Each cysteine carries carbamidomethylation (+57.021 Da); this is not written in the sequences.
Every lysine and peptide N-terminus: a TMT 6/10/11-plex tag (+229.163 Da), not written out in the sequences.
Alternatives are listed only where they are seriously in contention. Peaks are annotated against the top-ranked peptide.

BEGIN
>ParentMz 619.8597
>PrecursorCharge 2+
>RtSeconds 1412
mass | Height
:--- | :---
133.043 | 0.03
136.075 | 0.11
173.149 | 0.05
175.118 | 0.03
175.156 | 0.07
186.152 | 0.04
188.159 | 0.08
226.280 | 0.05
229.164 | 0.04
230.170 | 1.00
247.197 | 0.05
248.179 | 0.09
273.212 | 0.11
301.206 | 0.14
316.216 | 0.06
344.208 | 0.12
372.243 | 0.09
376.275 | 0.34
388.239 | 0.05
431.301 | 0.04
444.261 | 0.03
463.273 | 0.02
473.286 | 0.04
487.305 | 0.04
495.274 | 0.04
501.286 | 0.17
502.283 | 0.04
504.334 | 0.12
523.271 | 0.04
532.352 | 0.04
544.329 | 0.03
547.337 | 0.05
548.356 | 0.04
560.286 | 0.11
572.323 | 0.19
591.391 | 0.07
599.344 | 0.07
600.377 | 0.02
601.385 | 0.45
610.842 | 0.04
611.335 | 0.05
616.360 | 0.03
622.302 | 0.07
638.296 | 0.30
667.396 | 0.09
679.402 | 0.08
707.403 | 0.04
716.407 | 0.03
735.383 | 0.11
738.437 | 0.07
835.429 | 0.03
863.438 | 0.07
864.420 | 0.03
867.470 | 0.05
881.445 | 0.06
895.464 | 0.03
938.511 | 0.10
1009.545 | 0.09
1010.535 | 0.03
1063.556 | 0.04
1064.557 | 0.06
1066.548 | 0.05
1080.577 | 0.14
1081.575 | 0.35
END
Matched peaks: 376.275: y1 +K, 504.334: y2 +Q, 667.396: y3 +Y, 738.437: y4 +A, 867.470: y5 +E, 938.511: y6 +A, 301.206: b1 +A, 372.243: b2 +A, 501.286: b3 +E, 572.323: b4 +A, 735.383: b5 +Y, 863.438: b6 +Q, 487.305: y2-17, 273.212: a1, 473.286: a3, 544.329: a4, 136.075: Imm-Y, 230.170: tag ion
Sequence: AAEAYQK, secure
PTMs: only the fixed ones | Elemental formula: C50[13C]8H93N11[15N]2O16 | Calculated monoisotopic mass: 1237.7072 Da | Bond coverage: 6 of 6 | Species: Homo sapiens | Order taken from the database: none

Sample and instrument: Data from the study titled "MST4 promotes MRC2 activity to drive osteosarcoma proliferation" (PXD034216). The biological material was derived from Homo sapiens. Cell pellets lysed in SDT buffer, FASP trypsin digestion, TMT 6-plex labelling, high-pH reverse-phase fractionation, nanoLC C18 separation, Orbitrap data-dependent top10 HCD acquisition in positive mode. Experimental condition: strain: SaOS-2; material: osteosarcoma cells; tmt mix: MST4 overexpression and empty vector control, three replicates each. Proteins were proteolysed with trypsin. Instrument: Orbitrap Fusion (fragmentation by HCD).